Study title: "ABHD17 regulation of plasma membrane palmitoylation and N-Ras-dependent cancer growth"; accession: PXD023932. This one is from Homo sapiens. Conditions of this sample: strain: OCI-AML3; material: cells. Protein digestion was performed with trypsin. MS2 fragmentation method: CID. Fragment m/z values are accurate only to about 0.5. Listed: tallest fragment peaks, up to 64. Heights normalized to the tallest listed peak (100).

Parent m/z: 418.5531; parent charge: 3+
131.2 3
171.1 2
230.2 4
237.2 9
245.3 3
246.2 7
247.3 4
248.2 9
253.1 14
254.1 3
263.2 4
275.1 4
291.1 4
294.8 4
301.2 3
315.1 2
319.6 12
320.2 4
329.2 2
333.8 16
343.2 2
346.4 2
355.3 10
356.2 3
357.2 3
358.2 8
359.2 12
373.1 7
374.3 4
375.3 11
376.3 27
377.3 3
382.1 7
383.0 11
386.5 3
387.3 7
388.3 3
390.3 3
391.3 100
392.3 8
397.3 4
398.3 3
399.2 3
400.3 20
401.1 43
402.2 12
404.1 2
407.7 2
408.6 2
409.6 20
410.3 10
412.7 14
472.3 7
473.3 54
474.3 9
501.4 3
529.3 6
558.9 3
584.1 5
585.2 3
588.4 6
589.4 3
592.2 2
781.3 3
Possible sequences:
  RGEEGHDPK(tmt): confident
Formula: C49[13C]4H85N16[15N]O18
Monoisotopic mass: 1252.6363 Da
Protein match: Heterogeneous nuclear ribonucleoprotein A3 (HNRNPA3, P51991)
Ions assigned: b6++ 333.8; b3 343.2; y1-NH3 359.2; y1 376.3; y1 iso1 377.3; b7++ 391.3; p-H2O+++ 412.7; b4 472.3; y2 473.3; y2 iso1 474.3; b5 529.3; y3 588.4; y3 iso1 589.4; b7 781.3